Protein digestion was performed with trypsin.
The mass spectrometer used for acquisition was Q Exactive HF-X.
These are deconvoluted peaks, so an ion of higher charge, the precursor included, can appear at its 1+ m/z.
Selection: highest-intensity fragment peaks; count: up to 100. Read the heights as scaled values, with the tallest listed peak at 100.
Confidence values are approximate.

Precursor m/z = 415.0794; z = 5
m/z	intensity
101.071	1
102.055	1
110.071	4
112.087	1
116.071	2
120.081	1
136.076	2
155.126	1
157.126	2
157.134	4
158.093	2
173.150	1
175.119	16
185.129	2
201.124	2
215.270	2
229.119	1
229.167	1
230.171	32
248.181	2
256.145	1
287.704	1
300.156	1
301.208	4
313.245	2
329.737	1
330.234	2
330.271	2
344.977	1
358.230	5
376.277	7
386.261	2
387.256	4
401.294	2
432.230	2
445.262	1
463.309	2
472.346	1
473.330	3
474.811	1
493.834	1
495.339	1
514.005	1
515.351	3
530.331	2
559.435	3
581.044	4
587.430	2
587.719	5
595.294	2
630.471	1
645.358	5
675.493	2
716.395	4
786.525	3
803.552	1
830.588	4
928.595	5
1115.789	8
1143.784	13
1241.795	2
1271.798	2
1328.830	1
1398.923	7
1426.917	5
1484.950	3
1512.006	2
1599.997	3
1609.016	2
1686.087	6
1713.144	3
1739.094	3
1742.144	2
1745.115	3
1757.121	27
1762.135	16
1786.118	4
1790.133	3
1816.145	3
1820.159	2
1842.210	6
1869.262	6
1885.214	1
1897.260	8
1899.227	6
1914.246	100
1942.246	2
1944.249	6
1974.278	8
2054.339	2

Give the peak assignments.
  175.119 y1+ +R
  928.595 y5+
  1484.950 y8+ +AQK[+229.1629]
  587.430 b1+ +[+229.1629]-K[+229.1629]
  329.737 b2++ +A
  786.525 b3+ +Q
  1143.784 b4+ +K[+229.1629]
  1426.917 b6+ +PW
  514.005 b7+++ +L
  1897.260 b8+ +K[+229.1629]
  158.093 y1-NH3+
  515.351 y2-NH3+
  559.435 a1+
  630.471 a2+
  1115.789 a4+
  1398.923 a6+
  1869.262 a8+
  101.071 Imm-Q
  112.087 Imm-R-NH3
  230.171 intact tag

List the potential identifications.
[+229.1629]-K[+229.1629]AQK[+229.1629]PWLK[+229.1629]R [99%]

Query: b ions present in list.
b1, b2, b3, b4, b6, b7 and b8.

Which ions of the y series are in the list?
y1, y5 and y8.